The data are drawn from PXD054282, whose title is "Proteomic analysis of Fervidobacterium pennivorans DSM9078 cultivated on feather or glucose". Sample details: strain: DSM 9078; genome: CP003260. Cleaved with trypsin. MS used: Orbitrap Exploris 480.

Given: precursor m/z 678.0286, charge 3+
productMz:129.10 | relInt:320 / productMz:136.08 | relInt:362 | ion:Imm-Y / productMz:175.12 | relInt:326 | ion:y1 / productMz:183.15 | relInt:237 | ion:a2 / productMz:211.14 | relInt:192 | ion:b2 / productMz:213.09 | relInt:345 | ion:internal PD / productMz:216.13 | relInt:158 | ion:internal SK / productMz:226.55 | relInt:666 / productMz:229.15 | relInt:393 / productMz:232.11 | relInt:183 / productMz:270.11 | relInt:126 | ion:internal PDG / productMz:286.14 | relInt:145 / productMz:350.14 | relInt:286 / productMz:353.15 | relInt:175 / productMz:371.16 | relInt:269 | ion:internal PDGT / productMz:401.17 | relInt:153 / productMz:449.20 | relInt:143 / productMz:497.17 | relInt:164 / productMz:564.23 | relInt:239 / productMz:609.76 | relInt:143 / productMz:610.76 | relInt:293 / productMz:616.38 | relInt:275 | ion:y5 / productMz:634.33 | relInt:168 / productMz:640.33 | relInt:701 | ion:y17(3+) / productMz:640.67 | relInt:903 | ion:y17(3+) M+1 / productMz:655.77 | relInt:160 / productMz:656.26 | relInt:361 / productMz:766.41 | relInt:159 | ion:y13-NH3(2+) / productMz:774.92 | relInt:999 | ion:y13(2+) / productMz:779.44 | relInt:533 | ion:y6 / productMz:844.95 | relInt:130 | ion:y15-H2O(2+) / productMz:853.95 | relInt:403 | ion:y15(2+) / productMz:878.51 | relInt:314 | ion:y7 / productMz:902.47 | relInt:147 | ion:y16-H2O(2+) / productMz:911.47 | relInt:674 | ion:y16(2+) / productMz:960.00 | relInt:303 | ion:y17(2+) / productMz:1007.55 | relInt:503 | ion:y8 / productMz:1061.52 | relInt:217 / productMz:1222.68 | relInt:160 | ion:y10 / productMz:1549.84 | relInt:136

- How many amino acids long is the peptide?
  Length: 18 residues.

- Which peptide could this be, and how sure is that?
  LPDGTPTQSKEVYAEIKR, 0.99